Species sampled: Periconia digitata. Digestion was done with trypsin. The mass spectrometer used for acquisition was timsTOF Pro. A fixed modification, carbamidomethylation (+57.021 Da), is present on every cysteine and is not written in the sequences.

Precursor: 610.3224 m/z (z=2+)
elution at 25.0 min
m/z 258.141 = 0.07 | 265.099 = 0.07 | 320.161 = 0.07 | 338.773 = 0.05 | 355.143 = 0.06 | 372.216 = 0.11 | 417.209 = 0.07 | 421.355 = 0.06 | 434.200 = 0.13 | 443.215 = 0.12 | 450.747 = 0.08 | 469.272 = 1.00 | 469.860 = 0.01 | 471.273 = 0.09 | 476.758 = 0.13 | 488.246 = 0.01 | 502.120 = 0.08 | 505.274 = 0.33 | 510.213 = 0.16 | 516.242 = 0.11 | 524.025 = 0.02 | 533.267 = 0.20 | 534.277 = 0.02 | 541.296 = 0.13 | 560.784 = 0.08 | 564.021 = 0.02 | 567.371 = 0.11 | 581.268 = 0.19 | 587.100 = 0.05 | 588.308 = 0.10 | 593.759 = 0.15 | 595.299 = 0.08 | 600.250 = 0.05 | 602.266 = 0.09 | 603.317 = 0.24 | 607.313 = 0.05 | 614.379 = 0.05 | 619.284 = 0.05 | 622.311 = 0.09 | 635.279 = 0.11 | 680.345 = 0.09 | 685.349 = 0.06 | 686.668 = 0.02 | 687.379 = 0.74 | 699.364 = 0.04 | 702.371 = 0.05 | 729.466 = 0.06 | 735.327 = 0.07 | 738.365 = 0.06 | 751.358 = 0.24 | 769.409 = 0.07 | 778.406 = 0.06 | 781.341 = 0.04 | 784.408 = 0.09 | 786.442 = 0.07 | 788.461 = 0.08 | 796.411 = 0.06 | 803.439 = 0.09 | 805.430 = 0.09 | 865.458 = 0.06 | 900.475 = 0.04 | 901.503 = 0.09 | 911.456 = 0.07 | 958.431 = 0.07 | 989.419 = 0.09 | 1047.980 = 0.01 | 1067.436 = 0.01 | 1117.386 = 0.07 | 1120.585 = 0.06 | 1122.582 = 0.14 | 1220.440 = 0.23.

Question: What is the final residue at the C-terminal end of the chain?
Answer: K (lysine).

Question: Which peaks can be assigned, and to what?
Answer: [(372.216, "y3 +PQK"), (469.272, "y4 +P"), (687.379, "y6 +FA"), (786.442, "y7 +V"), (900.475, "y8 +N"), (450.747, "y8++"), (1120.585, "y10 +GY"), (560.784, "y10++"), (320.161, "b3 +VGY"), (434.200, "b4 +N"), (533.267, "b5 +V"), (680.345, "b6 +F"), (751.358, "b7 +A"), (258.141, "y2-NH3"), (769.409, "y7-NH3"), (516.242, "b5-NH3"), (505.274, "a5")]

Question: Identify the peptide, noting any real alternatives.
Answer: VGYNVFAPPQK
Est. probability: 99%
Close rivals: n/a

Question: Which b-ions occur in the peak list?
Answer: b3, b4, b5, b6 and b7.

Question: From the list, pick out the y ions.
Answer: y3, y4, y6, y7, y8 and y10.

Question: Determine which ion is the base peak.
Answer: The ion y4 accounts for m/z 469.272: the last 4 residues (PPQK), charge 1+.